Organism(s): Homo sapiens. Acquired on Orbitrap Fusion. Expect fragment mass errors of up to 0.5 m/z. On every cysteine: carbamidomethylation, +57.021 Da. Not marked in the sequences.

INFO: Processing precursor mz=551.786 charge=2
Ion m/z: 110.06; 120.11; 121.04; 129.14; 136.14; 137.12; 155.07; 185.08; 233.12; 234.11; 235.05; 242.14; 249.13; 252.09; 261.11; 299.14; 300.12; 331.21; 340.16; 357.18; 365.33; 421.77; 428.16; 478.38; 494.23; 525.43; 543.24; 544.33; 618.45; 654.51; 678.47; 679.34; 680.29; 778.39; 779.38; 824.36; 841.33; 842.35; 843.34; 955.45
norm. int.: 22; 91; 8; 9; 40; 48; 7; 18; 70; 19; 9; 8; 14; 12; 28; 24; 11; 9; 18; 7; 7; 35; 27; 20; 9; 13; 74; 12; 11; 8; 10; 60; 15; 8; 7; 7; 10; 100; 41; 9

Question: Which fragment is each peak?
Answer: 185.08: y1; 299.14: y2; 428.16: y3; 543.24: y4; 679.34: y5; 340.16: y5++; 842.35: y6; 421.77: y6++; 955.45: y7; 478.38: y7++; 261.11: b2; 331.21: y5-H2O++; 824.36: y6-H2O; 233.12: a2; 136.14: immonium Y; 544.33: y4 isotope; 680.29: y5 isotope; 843.34: y6 isotope

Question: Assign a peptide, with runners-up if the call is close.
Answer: FLYK(+8.01)DENR(+10.01) (prob. 0.99)

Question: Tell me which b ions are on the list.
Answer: b2.

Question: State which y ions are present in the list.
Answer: y1, y2, y3, y4, y5, y6 and y7.